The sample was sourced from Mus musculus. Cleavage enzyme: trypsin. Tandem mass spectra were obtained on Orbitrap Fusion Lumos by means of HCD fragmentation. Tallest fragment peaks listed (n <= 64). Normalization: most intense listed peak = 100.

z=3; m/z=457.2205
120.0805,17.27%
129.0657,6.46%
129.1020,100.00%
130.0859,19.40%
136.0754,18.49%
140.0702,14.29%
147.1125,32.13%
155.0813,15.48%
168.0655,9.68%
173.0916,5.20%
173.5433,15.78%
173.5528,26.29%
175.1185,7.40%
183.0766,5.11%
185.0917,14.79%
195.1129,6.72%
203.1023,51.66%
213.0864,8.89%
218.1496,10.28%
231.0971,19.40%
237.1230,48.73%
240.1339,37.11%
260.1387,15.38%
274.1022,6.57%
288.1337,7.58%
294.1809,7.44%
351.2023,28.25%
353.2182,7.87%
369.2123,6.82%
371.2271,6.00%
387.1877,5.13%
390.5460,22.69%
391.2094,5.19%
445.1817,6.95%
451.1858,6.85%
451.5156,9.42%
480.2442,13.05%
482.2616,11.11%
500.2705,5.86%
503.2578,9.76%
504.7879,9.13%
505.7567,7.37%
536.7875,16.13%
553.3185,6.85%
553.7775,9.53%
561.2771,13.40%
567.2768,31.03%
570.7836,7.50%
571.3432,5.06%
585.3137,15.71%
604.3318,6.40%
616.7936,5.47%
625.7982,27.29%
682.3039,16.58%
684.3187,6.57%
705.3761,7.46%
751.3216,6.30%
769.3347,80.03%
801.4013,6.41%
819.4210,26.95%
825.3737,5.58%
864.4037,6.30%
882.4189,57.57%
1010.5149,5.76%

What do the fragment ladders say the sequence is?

For precursor m/z 457.2205 and charge 3+: neutral mass 1368.640 Da.

We read the y series from the C-terminus, starting from water plus a proton (19.018):
y1 147.1125: +128.0947 = K
y2 294.1809: +147.0684 = F
y3 351.2023: +57.0214 = G
y4 480.2442: +129.0419 = E
y5 567.2768: +87.0326 = S
y6 682.3039: +115.0271 = D
y7 769.3347: +87.0308 = S
y8 882.4189: +113.0842 = L/I
y9 1010.5149: +128.0960 = K
Remainder from the last y ion to MH+: 359.13 = residues left unassigned

That gives [359.13 Da]KLSDSEGFK; these steps do not settle the rest. Read L as L or I.

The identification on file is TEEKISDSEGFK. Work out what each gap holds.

359.13 Da is TEE, whose residues add up to 359.133.
Total: 1368.641 Da calculated, 1368.640 Da from the precursor.

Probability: 0.99
Ion assignments:
| m/z | ion |
|---|---|
| 120.0805 | imm(F) |
| 129.1020 | y1-H2O |
| 130.0859 | y1-NH3 |
| 147.1125 | y1 |
| 203.1023 | a2 |
| 213.0864 | b2-H2O |
| 231.0971 | b2 |
| 274.1022 | internal SEG |
| 294.1809 | y2 |
| 351.2023 | y3 |
| 353.2182 | internal EKI-H2O |
| 371.2271 | internal EKI |
| 387.1877 | internal EEK |
| 480.2442 | y4 |
| 500.2705 | internal EEKI |
| 505.7567 | y9^2 |
| 561.2771 | y10-H2O^2 |
| 567.2768 | y5 |
| 625.7982 | y11-H2O^2 |
| 682.3039 | y6 |
| 751.3216 | y7-H2O |
| 769.3347 | y7 |
| 864.4037 | y8-H2O |
| 882.4189 | y8 |
| 1010.5149 | y9 |